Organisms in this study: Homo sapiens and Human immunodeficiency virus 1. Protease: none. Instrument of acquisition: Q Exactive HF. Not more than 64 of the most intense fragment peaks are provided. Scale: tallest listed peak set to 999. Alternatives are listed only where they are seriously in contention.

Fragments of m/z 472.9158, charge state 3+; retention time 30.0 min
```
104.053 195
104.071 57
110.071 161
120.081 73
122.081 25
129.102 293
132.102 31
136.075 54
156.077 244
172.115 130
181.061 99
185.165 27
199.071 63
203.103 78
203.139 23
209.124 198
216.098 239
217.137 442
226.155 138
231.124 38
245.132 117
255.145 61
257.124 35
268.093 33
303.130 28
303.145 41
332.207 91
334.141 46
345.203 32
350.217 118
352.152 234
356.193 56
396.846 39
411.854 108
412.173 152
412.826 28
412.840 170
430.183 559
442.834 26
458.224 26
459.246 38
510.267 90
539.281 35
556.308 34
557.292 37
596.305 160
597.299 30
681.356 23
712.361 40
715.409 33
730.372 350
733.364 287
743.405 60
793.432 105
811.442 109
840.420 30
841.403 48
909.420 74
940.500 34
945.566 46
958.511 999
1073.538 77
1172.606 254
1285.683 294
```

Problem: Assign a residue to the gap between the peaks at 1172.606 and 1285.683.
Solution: gap=113.077; residue=leucine or isoleucine (L/I); residue mass=113.084

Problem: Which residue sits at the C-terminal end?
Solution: Phenylalanine, symbol F.

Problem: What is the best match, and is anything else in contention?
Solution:
* MLVDPKHHRHF	99%

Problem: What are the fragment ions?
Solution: 104.05 imm M; 110.07 imm H; 120.08 imm F; 217.14 a2; 226.16 int(PK); 245.13 b2; 303.15 y2; 459.25 y3; 596.31 y4; 733.36 y5; 793.43 int(PKHHRH); 1073.54 y8; 1172.61 y9; 1285.68 y10

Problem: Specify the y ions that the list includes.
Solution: y2, y3, y4, y5, y8, y9 and y10.

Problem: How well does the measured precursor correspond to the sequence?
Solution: That is an error of +0.8 ppm, since the calculated m/z is 472.9154.

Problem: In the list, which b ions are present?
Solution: b2.

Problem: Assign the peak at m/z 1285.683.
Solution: The ion y10 gives the peak at m/z 1285.683; it corresponds to the last 10 residues (LVDPKHHRHF), charge 1+.